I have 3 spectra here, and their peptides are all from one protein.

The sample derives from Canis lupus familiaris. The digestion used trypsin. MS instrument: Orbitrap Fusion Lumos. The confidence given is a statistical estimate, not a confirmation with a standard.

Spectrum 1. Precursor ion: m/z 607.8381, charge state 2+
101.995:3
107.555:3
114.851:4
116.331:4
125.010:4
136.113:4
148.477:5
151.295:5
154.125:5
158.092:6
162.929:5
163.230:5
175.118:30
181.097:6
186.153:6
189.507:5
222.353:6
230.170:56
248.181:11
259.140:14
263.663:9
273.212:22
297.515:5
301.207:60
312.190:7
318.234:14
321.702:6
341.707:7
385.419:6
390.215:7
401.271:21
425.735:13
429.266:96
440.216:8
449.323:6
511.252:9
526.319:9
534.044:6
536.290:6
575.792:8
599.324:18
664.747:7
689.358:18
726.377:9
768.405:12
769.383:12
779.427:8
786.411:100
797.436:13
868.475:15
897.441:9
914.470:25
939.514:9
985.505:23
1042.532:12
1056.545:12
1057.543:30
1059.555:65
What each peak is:
m/z 158.092: y1-NH3
m/z 175.118: y1
m/z 230.170: whole tag
m/z 259.140: y2-NH3
m/z 273.212: a1
m/z 301.207: b1
m/z 401.271: a2
m/z 429.266: b2
m/z 440.216: int PPSSA
m/z 511.252: int PPSSAA
m/z 526.319: b3
m/z 599.324: parent-NH3²⁺
m/z 689.358: y7
m/z 768.405: y8-H2O
m/z 769.383: y8-NH3
m/z 779.427: b6-H2O
m/z 786.411: y8
m/z 797.436: b6
m/z 868.475: b7
m/z 897.441: y9-NH3
m/z 914.470: y9
m/z 939.514: b8
Likeliest peptide: (+229.16)-AQPPSSAATR
Confidence: confident, 99%
Competing matches: nothing close

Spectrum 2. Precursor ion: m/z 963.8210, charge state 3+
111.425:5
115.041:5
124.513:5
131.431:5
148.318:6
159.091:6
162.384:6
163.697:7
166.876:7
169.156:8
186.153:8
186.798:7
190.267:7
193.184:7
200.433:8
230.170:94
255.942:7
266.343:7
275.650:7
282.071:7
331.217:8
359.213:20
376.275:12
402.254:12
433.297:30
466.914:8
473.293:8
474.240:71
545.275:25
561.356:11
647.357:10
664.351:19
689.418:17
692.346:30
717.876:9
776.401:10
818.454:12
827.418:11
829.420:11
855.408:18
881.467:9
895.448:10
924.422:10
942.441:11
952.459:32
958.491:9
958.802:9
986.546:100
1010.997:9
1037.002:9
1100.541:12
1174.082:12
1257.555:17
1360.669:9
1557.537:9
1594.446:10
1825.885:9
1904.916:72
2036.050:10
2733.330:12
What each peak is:
m/z 159.091: immonium W
m/z 230.170: whole tag
m/z 331.217: a1
m/z 359.213: b1
m/z 376.275: y1
m/z 433.297: y2
m/z 473.293: int K(+229.16)D
m/z 474.240: b2
m/z 545.275: b3
m/z 561.356: y3
m/z 647.357: int SSK(+229.16)D
m/z 664.351: a4
m/z 689.418: y4
m/z 692.346: b4
m/z 818.454: y5
m/z 827.418: a5
m/z 855.408: b5
m/z 881.467: y12²⁺
m/z 924.422: b6-H2O
m/z 942.441: b6
m/z 952.459: b12²⁺
m/z 986.546: y7
m/z 1257.555: b8
Likeliest peptide: (+229.16)-EDAFYSWESSK(+229.16)DPAEQQGK(+229.16)
Confidence: confident, 99%
Competing matches: nothing close

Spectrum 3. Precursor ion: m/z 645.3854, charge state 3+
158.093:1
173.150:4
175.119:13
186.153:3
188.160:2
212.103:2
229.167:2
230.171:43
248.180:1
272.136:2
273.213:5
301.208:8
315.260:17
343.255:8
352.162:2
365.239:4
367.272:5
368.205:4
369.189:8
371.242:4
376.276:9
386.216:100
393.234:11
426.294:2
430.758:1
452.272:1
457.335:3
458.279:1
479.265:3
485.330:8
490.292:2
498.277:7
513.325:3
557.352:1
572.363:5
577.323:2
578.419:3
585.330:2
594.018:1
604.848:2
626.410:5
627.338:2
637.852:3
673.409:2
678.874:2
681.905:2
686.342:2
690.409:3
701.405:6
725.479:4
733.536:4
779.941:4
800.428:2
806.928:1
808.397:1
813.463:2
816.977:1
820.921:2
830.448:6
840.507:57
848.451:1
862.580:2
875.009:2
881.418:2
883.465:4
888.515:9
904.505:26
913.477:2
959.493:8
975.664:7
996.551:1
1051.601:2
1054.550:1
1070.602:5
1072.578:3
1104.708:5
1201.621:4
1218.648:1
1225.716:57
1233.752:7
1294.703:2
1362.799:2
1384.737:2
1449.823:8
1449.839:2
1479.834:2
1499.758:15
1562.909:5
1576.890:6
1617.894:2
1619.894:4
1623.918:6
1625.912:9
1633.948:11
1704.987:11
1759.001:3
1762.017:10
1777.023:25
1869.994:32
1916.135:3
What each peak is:
m/z 230.171: whole tag
m/z 273.213: a1
m/z 301.208: b1
m/z 367.272: y2²⁺
m/z 376.276: y1
m/z 457.335: a3
m/z 485.330: b3
m/z 572.363: b4
m/z 673.409: a5
m/z 681.905: y7²⁺
m/z 701.405: b5
m/z 733.536: y2
m/z 779.941: b10²⁺
m/z 830.448: b6
m/z 862.580: y3
m/z 959.493: b7
m/z 975.664: y4
m/z 1072.578: b8
m/z 1104.708: y5
m/z 1201.621: b9
m/z 1233.752: y6
m/z 1362.799: y7
m/z 1449.823: y8
m/z 1562.909: y9
m/z 1633.948: y10
Likeliest peptide: (+229.16)-AALSEEELEK(+229.16)K(+229.16)
Confidence: confident, 99%
Competing matches: nothing close

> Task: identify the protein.
Eukaryotic translation initiation factor 4 gamma 1 (EIF4G1, A0A8C0TV87).